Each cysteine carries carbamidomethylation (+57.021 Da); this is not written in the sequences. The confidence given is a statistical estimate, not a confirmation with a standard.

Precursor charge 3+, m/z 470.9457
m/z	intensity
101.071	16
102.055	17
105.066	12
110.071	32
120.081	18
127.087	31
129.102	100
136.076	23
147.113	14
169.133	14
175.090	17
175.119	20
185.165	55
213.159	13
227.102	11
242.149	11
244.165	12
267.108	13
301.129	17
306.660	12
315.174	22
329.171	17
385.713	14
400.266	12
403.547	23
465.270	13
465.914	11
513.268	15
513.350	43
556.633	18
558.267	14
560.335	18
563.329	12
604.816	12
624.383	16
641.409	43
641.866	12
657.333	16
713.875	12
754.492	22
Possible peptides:
1. KYHEVLQLRPK	firm
Mods: none | Elemental formula: C65H107N19O16 | Monoisotopic mass: 1409.8143 Da | Mass error: +0.7 ppm | From protein: Platelet-derived growth factor C (PDGFC, Q9NRA1) | Position in protein: 304-314 | Protein's organism: Homo sapiens | Observed mass: 1409.815 Da | Order not shown by the fragments: H3-E4
Peak assignments: immonium Q 101.07, immonium E 102.06, immonium H 110.07, y1-H2O 129.10, immonium Y 136.08, y1 147.11, y2 244.17, b5^2 329.17, b6^2 385.71, y3 400.27, parent-NH3^3 465.27, y4 513.35, b4 558.27, y9^2 560.34, y5-NH3 624.38, y5 641.41, y10^2 641.87, b5 657.33, y6 754.49

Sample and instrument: The sample material stems from Homo sapiens. The peptides come from proteins digested with trypsin. Peptides were fragmented with HCD.